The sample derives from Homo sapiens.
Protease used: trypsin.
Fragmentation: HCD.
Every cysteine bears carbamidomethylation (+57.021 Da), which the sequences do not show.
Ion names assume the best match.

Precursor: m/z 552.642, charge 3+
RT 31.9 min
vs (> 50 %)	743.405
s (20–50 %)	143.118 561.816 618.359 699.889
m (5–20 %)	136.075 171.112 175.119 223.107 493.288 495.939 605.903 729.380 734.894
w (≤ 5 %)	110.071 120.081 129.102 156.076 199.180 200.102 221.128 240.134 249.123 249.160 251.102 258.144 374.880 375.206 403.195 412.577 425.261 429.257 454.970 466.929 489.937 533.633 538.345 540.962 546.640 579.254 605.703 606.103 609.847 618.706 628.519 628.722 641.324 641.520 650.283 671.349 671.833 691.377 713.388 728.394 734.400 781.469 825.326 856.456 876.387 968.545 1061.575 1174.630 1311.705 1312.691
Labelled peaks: 175.119: y1+ +R | 425.261: y3+ +LH | 538.345: y4+ +I | 429.257: y6++ +RY | 493.288: y7++ +Q | 561.816: y8++ +H | 618.359: y9++ +I | 699.889: y10++ +Y | 466.929: y10+++ | 743.405: y11++ +S | 495.939: y11+++ | 533.633: y12+++ +L | 171.112: b2+ +GL | 258.144: b3+ +S | 671.349: b6+ +YIH | 968.545: y7-NH3+ | 609.847: y9-NH3++ | 691.377: y10-NH3++ | 734.400: y11-H2O++ | 734.894: y11-NH3++ | 240.134: b3-H2O+ | 403.195: b4-H2O+ | 143.118: a2+ | 546.640: parent-H2O+++ | 223.107: internal-SY-CO | 251.102: internal-SY | 110.071: imm H | 136.075: imm Y
Ranking:
1. GLSYIHQRYILHR: 0.99
Mods: none; Calculated monoisotopic mass: 1654.9056 Da; Intensity explained: 80%; Source protein: Cyclin-dependent kinase 14 (CDK14, O94921); Position in protein: 243-255; Protein's organism: Homo sapiens; Precursor neutral mass: 1654.904 Da; Order taken from the database: R8-Y9, L11-H12